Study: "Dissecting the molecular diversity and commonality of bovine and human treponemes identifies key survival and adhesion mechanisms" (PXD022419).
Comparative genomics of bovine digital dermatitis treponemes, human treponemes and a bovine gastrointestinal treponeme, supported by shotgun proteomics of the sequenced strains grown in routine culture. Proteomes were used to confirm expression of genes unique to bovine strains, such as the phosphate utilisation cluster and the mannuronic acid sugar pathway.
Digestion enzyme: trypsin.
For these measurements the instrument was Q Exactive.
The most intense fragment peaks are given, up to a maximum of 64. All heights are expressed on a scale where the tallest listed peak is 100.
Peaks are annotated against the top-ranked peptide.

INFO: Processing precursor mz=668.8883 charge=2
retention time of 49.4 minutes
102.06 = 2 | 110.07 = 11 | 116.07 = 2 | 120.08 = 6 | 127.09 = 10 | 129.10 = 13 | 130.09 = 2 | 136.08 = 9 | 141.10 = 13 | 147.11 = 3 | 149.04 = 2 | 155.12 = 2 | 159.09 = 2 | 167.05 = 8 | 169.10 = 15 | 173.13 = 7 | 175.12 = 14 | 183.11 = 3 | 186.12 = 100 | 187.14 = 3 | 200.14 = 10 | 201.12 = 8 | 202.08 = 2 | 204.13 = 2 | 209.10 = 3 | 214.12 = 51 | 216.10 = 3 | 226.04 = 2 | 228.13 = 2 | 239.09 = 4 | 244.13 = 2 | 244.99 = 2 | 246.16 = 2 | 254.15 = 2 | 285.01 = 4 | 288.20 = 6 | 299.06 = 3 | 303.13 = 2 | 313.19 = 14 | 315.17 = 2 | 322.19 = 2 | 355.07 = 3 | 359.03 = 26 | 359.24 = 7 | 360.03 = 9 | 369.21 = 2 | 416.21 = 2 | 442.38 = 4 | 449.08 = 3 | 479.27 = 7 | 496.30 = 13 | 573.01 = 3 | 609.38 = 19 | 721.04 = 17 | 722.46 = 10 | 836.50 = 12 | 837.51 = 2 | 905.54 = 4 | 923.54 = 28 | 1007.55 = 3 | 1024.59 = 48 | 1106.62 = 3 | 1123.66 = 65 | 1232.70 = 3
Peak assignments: 110.07 -> imm H, 173.13 -> VT-28 internal, 175.12 -> y1, 183.11 -> VT-18 internal, 186.12 -> a2, 200.14 -> NI-28 internal, 201.12 -> VT internal, 202.08 -> SN internal, 209.10 -> HA internal, 214.12 -> b2, 228.13 -> NI internal, 288.20 -> y2, 303.13 -> TSN internal, 313.19 -> b3, 315.17 -> SNI internal, 322.19 -> IHA internal, 359.24 -> y3, 416.21 -> TSNI internal, 479.27 -> y4-17, 496.30 -> y4, 609.38 -> y5, 722.46 -> y6, 923.54 -> y8, 1024.59 -> y9, 1106.62 -> y10-17, 1123.66 -> y10
Call: NVVTSNIIHALR
Certainty: 99%
PTMs: none
Molecular formula: C58H101N19O17
Explained intensity: 68%
Protein match: Flagellar assembly protein FliH (HMPREF9195_02250, A0AA87TE16)
Order taken from the database: N1-V2, S5-N6